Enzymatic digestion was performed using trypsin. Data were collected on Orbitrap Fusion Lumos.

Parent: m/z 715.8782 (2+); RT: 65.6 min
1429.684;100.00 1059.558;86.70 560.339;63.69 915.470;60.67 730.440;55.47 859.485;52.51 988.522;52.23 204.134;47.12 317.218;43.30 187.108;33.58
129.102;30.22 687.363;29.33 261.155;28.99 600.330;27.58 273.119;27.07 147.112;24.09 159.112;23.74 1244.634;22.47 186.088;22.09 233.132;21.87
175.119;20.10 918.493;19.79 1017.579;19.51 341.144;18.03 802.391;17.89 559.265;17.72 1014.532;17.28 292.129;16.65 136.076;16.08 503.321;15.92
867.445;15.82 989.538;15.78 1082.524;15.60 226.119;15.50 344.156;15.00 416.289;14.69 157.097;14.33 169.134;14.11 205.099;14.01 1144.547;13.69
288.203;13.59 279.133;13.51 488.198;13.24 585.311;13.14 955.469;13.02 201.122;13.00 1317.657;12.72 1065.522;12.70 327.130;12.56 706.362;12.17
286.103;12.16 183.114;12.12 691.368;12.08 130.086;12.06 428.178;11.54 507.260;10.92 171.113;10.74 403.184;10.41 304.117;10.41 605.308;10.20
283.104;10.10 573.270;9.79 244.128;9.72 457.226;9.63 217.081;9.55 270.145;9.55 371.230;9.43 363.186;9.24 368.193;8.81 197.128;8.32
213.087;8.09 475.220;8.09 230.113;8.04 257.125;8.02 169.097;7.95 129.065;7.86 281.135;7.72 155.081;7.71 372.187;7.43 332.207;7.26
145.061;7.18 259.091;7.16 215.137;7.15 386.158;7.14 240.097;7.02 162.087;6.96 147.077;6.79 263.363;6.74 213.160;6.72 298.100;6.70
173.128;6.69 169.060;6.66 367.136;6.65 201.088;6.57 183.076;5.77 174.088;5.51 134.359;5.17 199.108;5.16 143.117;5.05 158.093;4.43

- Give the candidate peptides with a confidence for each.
  VSGQAEEGIGSVLGK (0.99)

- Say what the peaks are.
  y1-H2O (129.102), y1-NH3 (130.086), y1 (147.112), a2 (159.112), b2-H2O (169.097), b2 (187.108), y2 (204.134), b3-H2O (226.119), b3 (244.128), GQA internal (257.125), SGQ internal (273.119), y3 (317.218), SGQA internal (344.156), b4 (372.187), y4 (416.289), y5 (503.321), y6 (560.339), y12-H2O(2+) (585.311), y8 (730.440), y9 (859.485), y10 (988.522), y11 (1059.558), y13 (1244.634)

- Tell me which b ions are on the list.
  b2, b3 and b4.

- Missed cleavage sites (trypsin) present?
  The peptide contains none.

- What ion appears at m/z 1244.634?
  Assignment for m/z 1244.634: y13, i.e. the last 13 residues (GQAEEGIGSVLGK), charge 1+.

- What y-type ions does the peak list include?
  y1, y2, y3, y4, y5, y6, y8, y9, y10, y11 and y13.